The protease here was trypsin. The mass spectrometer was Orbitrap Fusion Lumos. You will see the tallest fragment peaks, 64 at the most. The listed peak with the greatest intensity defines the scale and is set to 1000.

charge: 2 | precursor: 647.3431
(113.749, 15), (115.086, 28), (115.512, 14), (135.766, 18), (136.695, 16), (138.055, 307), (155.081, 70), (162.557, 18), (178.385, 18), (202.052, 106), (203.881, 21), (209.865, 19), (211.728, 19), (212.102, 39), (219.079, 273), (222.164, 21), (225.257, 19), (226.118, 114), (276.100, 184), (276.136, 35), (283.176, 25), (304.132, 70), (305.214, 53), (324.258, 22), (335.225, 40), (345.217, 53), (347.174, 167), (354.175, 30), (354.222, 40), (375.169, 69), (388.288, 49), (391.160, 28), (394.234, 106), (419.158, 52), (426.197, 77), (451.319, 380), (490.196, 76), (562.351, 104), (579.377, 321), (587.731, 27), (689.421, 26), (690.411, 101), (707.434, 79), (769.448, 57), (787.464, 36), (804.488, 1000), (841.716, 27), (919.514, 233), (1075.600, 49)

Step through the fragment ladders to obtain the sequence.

The neutral mass calculated from the precursor m/z 647.3431 and charge 2+ is 1292.672 Da.

y ions read from the C-terminal end; the starting point is water plus a proton (19.018):
y1 451.319: +432.301 = K(+304.21)
y2 579.377: +128.058 = Q
y3 707.434: +128.057 = Q
y4 804.488: +97.054 = P
y5 919.514: +115.026 = D
y? 1075.600: +156.086 = a gap, perhaps R, or G + V
Subtracting the last y ion from MH+: 218.08 = a gap, perhaps A + M(+15.99), or M + S

b series, read from the N-terminus, beginning at a proton (1.007):
b2 219.079: +218.072 = a gap, perhaps A + M(+15.99), or M + S
b3 276.100: +57.021 = G
b4 375.169: +99.069 = V
b5 490.196: +115.027 = D

That gives [218.072]GVDPQQK[TMTpro]; these steps do not settle the rest.

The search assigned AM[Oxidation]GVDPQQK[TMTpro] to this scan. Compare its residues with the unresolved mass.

- AM[Oxidation]: calculated 218.073, observed 218.072
Total: 1292.672 Da calculated, 1292.672 Da from the precursor.

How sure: confident, 99%
Fragment matches: {"b2-CH4SO": 155.081, "b3-CH4SO": 212.102, "b2": 219.079, "internal-PQ": 226.118, "b3": 276.100, "internal-M[Oxidation]GV": 304.132, "cleaved tag": 305.214, "a4": 347.174, "internal-PQQ": 354.175, "b4": 375.169, "y4-NH3^2": 394.234, "internal-M[Oxidation]GVD": 419.158, "b5-CH4SO": 426.197, "y1": 451.319, "b5": 490.196, "y2-NH3": 562.351, "y2": 579.377, "y3-H2O": 689.421, "y3-NH3": 690.411, "y3": 707.434, "y4-NH3": 787.464, "y4": 804.488, "y5": 919.514, "y7": 1075.600}